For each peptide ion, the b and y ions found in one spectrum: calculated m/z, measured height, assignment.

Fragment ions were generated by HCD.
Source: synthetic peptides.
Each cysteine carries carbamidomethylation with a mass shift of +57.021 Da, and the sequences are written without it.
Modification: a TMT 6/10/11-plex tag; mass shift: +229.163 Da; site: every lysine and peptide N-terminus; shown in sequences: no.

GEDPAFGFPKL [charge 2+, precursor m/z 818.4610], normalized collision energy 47
287.192=14 [b1]
416.234=29 [b2]
489.360=7 [y2]
531.261=100 [b3]
586.413=38 [y3]
628.314=7 [b4]
699.351=13 [b5]
733.481=4 [y4]
790.502=3 [y5]
846.419=6 [b6]
903.441=7 [b7]
937.571=1 [y6]
1050.509=1 [b8]
1105.661=1 [y8]

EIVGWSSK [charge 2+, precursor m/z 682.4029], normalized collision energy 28
359.213=71 [b1]
376.276=17 [y1]
463.308=19 [y2]
472.297=94 [b2]
550.340=53 [y3]
571.365=94 [b3]
628.387=35 [b4]
736.419=29 [y4]
793.441=100 [y5]
814.466=30 [b5]
892.509=62 [y6]
901.498=17 [b6]
988.530=10 [b7]
1005.593=40 [y7]

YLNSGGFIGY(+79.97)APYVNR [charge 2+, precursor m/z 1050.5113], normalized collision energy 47
175.119=54 [y1]
289.162=18 [y2]
388.230=14 [y3]
393.234=100 [b1]
506.318=29 [b2]
551.294=2 [y4]
620.361=18 [b3]
648.346=16 [y5]
707.393=7 [b4]
719.383=6 [y6]
764.414=9 [b5]
821.435=30 [b6]
968.504=18 [b7]
1019.435=1 [y8]
1081.588=4 [b8]
1138.609=5 [b9]

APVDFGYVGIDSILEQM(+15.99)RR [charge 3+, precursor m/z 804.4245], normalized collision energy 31
175.119=23 [y1]
301.207=100 [b1]
303.661=25 [y4 2+]
331.220=3 [y2]
368.182=2 [y5 2+]
424.724=3 [y6 2+]
497.328=5 [b3]
524.782=99 [y8 2+]
606.314=2 [y4]
612.355=71 [b4]
667.348=5 [y11 2+]
716.882=4 [y12 2+]
759.424=12 [b5]
798.414=47 [y13 2+]
816.445=37 [b6]
826.925=4 [y14 2+]
900.459=59 [y15 2+]
957.973=5 [y16 2+]
979.509=32 [b7]
1007.507=5 [y17 2+]
1048.557=9 [y8]
1056.033=86 [y18 2+]
1078.577=18 [b8]
1119.077=16 [b18 2+]
1135.599=15 [b9]
1248.683=5 [b10]
1363.710=37 [b11]
1805.952=3 [b15]

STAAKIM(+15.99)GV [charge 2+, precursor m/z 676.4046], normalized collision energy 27
317.202=26 [b1]
322.143=10 [y3]
418.250=15 [b2]
435.227=5 [y4]
459.295=26 [b5 2+]
489.287=14 [b3]
515.837=69 [b6 2+]
560.324=11 [b4]
589.354=100 [b7 2+]
617.865=26 [b8 2+]
792.485=8 [y5]
863.522=7 [y6]
934.559=5 [y7]
1030.666=4 [b6]
1035.607=9 [y8]

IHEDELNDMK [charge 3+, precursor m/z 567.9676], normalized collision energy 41
240.660=21 [b2 2+]
305.182=16 [b3 2+]
343.254=32 [b1]
362.695=100 [b4 2+]
376.276=37 [y1]
427.216=26 [b5 2+]
480.313=37 [b2]
483.758=2 [b6 2+]
507.316=36 [y2]
609.356=8 [b3]
622.343=18 [y3]
724.383=27 [b4]
736.386=18 [y4]
849.470=2 [y5]
853.425=15 [b5]
966.509=1 [b6]

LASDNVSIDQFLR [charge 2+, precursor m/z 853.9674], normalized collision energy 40
175.119=63 [y1]
288.203=9 [y2]
343.254=54 [b1]
396.224=43 [y6 2+]
414.291=26 [b2]
435.271=9 [y3]
501.323=13 [b3]
546.296=15 [y9 2+]
563.330=100 [y4]
616.350=50 [b4]
678.357=7 [y5]
730.393=57 [b5]
791.441=4 [y6]
829.462=20 [b6]
878.473=9 [y7]
916.494=17 [b7]
977.541=4 [y8]
1029.578=2 [b8]
1091.584=24 [y9]
1144.605=13 [b9]
1293.643=4 [y11]
1364.680=9 [y12]

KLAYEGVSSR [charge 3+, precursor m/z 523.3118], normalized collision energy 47
175.119=100 [y1]
262.151=16 [y2]
294.218=70 [b1 2+]
349.183=19 [y3]
350.760=56 [b2 2+]
386.278=90 [b3 2+]
448.251=10 [y4]
467.810=43 [b4 2+]
505.273=74 [y5]
532.331=62 [b5 2+]
560.842=63 [b6 2+]
587.428=22 [b1]
634.315=22 [y6]
700.512=6 [b2]
771.549=7 [b3]
797.379=20 [y7]
868.416=22 [y8]
934.613=3 [b4]
981.500=16 [y9]
1063.655=4 [b5]
1120.677=5 [b6]

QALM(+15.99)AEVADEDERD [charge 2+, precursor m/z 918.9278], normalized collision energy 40
134.045=1 [y1]
290.146=24 [y2]
358.229=63 [b1]
419.188=100 [y3]
429.266=53 [b2]
534.215=12 [y4]
542.350=33 [b3]
663.258=31 [y5]
689.385=5 [b4]
760.422=3 [b5]
778.285=4 [y6]
849.322=5 [y7]
852.409=2 [b13 2+]
889.465=5 [b6]
948.391=9 [y8]
1077.433=4 [y9]
1148.470=7 [y10]